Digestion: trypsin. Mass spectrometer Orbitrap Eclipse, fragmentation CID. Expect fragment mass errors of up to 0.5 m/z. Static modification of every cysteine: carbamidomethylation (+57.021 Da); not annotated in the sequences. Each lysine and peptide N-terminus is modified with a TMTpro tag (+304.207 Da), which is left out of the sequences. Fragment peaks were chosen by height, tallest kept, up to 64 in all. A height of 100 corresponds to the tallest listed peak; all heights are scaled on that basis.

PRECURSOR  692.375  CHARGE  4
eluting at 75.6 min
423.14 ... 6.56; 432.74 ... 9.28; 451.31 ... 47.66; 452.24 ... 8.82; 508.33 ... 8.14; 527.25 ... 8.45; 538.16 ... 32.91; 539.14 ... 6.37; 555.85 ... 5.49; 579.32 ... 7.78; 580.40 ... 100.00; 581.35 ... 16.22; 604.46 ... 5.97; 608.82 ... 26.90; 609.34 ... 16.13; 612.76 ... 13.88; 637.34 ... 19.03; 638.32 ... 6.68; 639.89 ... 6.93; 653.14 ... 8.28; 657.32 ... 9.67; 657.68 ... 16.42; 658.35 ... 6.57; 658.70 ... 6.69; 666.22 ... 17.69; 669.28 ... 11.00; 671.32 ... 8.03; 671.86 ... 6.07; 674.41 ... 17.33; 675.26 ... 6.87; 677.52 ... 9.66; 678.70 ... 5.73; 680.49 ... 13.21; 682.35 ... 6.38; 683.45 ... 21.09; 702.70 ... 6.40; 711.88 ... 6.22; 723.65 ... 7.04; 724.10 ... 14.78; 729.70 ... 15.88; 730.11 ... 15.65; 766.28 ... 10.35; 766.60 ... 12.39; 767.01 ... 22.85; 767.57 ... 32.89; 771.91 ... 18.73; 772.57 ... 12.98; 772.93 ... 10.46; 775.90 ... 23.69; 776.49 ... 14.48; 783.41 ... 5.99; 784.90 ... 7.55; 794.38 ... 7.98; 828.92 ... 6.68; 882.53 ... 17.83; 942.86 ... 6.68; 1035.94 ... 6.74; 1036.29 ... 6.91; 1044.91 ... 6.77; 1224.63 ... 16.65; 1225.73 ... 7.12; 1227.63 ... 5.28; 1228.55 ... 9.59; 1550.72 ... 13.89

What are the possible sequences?
YTLTVGGGGNPTQPPDIDVEK
Confidence: 99%

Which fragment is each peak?
y1+ at 451.31 | y2+ at 580.40 | y4+ at 794.38 | y8++ at 608.82 | y10++ at 723.65 | y11++ at 771.91 | y12++ at 828.92 | y16++ at 942.86 | b3+ at 682.35 | b4+ at 783.41 | b5+ at 882.53 | b8++ at 527.25 | b9++ at 555.85 | b10+ at 1224.63 | b10++ at 612.76 | b12++ at 711.88 | b13+ at 1550.72 | b13++ at 775.90 | b13-H2O++ at 767.01 | y1+ 13C at 452.24 | y2+ 13C at 581.35 | b10+ 13C at 1225.73

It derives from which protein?
Bifunctional protein (KY5_1314c, A0A291Q3Z8), residues 617 to 637.

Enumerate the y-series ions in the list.
y1, y2, y4, y8, y10, y11, y12 and y16.

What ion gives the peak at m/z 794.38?
Peak m/z 794.38 -> y4+: the last 4 residues (DVEK), charge 1+.